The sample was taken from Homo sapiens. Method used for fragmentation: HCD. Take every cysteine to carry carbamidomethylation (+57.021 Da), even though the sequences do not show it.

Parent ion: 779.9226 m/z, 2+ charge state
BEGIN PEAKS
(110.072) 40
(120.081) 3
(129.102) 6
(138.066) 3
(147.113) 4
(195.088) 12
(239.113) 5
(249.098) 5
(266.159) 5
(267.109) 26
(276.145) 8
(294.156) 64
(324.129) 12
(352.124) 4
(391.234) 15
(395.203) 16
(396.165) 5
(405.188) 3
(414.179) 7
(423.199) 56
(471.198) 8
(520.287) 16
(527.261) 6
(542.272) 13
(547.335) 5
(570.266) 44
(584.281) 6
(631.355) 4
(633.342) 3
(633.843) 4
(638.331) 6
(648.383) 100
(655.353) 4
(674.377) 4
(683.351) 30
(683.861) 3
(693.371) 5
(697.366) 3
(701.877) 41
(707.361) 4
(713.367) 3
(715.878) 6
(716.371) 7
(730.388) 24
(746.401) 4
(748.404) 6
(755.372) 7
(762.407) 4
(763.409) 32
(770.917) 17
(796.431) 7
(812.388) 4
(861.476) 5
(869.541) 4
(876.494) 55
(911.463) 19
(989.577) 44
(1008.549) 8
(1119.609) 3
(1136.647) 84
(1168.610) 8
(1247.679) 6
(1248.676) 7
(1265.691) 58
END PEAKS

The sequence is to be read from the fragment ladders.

Converting the precursor at m/z 779.9226 (2+) to neutral mass gives 1557.831 Da.

Start at 19.018 (water plus a proton) and follow the y series from the C-terminus:
y1 147.113: +128.095 = K
y3 391.234: +244.121 = possibly F + P, or L/I + M (order not shown)
y4 547.335: +156.101 = R
y5 648.383: +101.048 = T
y6 763.409: +115.026 = D
y7 876.494: +113.085 = L/I
y8 989.577: +113.083 = L/I
y9 1136.647: +147.070 = F
y10 1265.691: +129.044 = E
Remaining mass between the last y ion and MH+: 293.15 = possibly H + R (order not shown)

From a start of one proton (1.007), the b ions read from the N-terminal end:
b(n) 294.156: +293.149 = possibly H + R (order not shown)
b(n) 423.199: +129.043 = E
b(n) 570.266: +147.067 = F
b(n) 683.351: +113.085 = L/I
b(n) 796.431: +113.080 = L/I
b(n) 911.463: +115.032 = D
b(n) 1168.610: +257.147 = possibly E + K, or R + T (order not shown)
Last b -> MH+ - H2O (whole peptide): 372.22 = unidentified residues

That gives <293.149>EFLLDTR<244.121>K; these steps do not settle the rest. L = Leu or Ile.

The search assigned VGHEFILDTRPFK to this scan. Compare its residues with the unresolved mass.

293.149 = VGH (calculated 293.149)
244.121 = PF (calculated 244.121)
The whole peptide comes to 1557.830 Da, against 1557.831 measured.

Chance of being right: 0.99
Annotation:
ion	m/z
imm(H)	110.072
imm(F)	120.081
a2+	129.102
y1+	147.113
int GH	195.088
int HE-CO	239.113
int HE-H2O	249.098
a3+	266.159
int HE	267.109
b3-H2O+	276.145
b3+	294.156
int GHE	324.129
y3+	391.234
a4+	395.203
int HEF-H2O	396.165
b4-H2O+	405.188
int HEF	414.179
b4+	423.199
int GHEF	471.198
int HEFI	527.261
a5+	542.272
y4+	547.335
b5+	570.266
y5-NH3+	631.355
b11++	633.342
b11++ M+1	633.843
y5+	648.383
a6+	655.353
b6+	683.351
y11-NH3++	693.371
y11++	701.877
y12++	730.388
y6+	763.409
precursor-H2O++	770.917
b7+	796.431
y7+	876.494
b8+	911.463
y8+	989.577
y9+	1136.647
b10+	1168.610
y10-H2O+	1247.679
y10-H2O+ M+1	1248.676
y10+	1265.691